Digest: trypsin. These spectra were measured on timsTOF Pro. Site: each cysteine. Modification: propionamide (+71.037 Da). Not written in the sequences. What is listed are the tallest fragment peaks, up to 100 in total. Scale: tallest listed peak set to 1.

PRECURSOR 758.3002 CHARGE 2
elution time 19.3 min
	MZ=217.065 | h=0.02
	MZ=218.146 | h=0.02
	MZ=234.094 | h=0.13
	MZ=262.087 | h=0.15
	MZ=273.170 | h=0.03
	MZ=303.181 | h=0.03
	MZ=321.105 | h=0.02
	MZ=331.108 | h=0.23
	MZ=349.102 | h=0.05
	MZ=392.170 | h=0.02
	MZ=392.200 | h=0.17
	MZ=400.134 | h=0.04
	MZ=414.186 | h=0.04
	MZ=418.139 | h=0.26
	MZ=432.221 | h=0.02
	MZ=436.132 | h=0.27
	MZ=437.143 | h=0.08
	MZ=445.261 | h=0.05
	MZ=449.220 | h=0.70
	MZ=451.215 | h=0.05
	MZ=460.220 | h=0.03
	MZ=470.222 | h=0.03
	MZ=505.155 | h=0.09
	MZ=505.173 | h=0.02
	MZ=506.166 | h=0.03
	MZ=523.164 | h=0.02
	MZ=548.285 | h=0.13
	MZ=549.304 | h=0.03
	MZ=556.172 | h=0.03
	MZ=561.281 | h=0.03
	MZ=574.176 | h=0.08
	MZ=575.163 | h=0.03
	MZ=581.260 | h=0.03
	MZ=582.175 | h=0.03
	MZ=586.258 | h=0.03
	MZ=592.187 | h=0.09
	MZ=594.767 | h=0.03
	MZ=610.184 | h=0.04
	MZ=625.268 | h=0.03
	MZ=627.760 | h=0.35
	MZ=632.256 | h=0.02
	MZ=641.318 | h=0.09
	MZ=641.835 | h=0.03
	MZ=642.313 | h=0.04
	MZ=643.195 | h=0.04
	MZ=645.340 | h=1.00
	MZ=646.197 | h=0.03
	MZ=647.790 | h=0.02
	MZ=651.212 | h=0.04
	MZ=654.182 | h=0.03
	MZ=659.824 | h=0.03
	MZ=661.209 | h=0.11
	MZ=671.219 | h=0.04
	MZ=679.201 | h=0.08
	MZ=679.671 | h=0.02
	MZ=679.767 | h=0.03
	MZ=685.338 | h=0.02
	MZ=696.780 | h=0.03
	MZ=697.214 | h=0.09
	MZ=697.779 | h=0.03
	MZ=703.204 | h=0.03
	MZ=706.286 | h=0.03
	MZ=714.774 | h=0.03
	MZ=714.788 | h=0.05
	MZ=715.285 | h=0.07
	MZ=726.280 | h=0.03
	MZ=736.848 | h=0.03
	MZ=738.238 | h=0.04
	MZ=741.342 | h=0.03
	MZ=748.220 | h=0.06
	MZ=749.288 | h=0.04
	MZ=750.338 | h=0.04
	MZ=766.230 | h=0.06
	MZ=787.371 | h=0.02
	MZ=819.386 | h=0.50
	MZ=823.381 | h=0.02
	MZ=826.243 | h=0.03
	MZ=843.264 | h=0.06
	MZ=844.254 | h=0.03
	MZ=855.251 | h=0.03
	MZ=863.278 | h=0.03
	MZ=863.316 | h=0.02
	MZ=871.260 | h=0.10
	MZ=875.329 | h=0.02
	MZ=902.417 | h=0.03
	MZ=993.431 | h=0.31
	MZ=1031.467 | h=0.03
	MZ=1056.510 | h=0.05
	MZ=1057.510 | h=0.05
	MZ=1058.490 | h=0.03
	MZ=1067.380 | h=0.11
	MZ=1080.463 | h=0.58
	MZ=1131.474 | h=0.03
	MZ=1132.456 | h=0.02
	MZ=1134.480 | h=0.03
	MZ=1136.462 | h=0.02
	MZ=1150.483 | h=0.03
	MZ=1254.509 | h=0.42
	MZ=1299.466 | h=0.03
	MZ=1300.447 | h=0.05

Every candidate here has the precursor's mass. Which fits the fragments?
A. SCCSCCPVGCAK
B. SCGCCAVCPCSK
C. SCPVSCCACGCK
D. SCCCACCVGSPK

Choice A, SCCSCCPVGCAK.

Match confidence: near certain
Matched peaks: 218.15 -> y2, 392.20 -> y3, 449.22 -> y4, 548.29 -> y5, 645.34 -> y6, 819.39 -> y7, 993.43 -> y8, 1080.46 -> y9, 1254.51 -> y10, 627.76 -> y10++, 714.79 -> y11++, 262.09 -> b2, 436.13 -> b3, 523.16 -> b4, 697.21 -> b5, 871.26 -> b6, 1067.38 -> b8, 505.16 -> b4-H2O, 679.20 -> b5-H2O, 234.09 -> a2, 843.26 -> a6, 749.29 -> prec-H2O++, 321.11 -> internal CC-CO, 349.10 -> internal CC, 715.29 -> y11++ M+1